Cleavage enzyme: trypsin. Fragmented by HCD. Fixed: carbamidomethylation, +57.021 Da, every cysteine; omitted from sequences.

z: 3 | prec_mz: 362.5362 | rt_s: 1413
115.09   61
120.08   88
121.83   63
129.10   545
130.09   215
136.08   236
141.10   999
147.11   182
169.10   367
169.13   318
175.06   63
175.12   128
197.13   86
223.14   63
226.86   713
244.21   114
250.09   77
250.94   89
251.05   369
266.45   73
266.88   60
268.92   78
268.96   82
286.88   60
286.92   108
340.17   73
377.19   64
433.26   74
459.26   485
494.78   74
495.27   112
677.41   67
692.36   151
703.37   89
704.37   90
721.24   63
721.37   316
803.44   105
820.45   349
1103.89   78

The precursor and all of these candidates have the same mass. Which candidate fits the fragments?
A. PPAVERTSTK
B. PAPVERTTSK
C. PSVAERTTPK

The peptide is PAPVERTTSK (B). Matching b and y ions: 4 for A, 6 for B and 2 for C.

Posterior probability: 0.99
Peak identities: [(129.10, "y1-H2O"), (130.09, "y1-NH3"), (141.10, "a2"), (147.11, "y1"), (169.10, "b2"), (169.13, "internal PV-CO"), (197.13, "internal PV"), (459.26, "y8(2+)"), (494.78, "y9(2+)"), (703.37, "y6-H2O"), (704.37, "y6-NH3"), (721.37, "y6"), (820.45, "y7")]